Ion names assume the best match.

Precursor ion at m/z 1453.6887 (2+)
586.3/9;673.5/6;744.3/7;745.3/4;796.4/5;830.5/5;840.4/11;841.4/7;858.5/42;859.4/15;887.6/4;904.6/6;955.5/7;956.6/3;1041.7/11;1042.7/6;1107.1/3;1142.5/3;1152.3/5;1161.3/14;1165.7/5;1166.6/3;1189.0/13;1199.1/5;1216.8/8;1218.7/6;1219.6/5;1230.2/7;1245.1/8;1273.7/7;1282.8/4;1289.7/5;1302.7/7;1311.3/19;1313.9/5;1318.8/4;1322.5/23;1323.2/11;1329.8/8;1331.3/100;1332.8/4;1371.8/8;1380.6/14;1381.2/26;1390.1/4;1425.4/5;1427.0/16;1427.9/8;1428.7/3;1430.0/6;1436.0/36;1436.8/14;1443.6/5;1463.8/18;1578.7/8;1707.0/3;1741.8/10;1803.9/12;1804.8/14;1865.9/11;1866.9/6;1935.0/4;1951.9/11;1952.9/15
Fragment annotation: b5 at 586.3 | b6 at 673.5 | b7 at 744.3 | b7 iso1 at 745.3 | a8 at 830.5 | b8-H2O at 840.4 | b8 at 858.5 | b8 iso1 at 859.4 | y9-NH3 at 887.6 | y9 at 904.6 | b9 at 955.5 | b9 iso1 at 956.6 | y10 at 1041.7 | y10 iso1 at 1042.7 | y22 2+ at 1161.3 | b11 at 1165.7 | b11 iso1 at 1166.6 | b23 2+ at 1245.1 | y12 at 1289.7 | y24 2+ at 1311.3 | b25 2+ at 1331.3 | y26 2+ at 1425.4 | b13 at 1443.6 | y14 at 1463.8 | y15 at 1578.7 | y16 at 1741.8 | b17 at 1865.9 | b17 iso1 at 1866.9 | y18-NH3 at 1935.0 | y18 at 1951.9 | y18 iso1 at 1952.9
Likeliest peptide: GVEYHSANPPLYDSSTFHQTSLGGDVK (confidence 0.99)
Precursor mass error: +3.8 ppm
Intensity explained: 55%
Backbone bonds with an ion: 15 of 26
Protein's organism: Staphylococcus aureus
Measured neutral mass: 2905.363 Da

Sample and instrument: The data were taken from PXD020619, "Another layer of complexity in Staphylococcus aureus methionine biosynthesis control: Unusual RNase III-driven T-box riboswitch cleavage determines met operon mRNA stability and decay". The sample was sourced from Staphylococcus aureus subsp. aureus str. Newman. Sample conditions: strain: Newman; material: cells; medium: chemically defined medium without methionine; treatment: methionine addition after methionine deprivation; dose: 10 mM methionine; time: 60 min after methionine addition; method: Orbitrap Elite, label-free. The peptides come from proteins digested with trypsin. Fragmentation used: CID. MS2 resolution: low (0.5 m/z tolerance).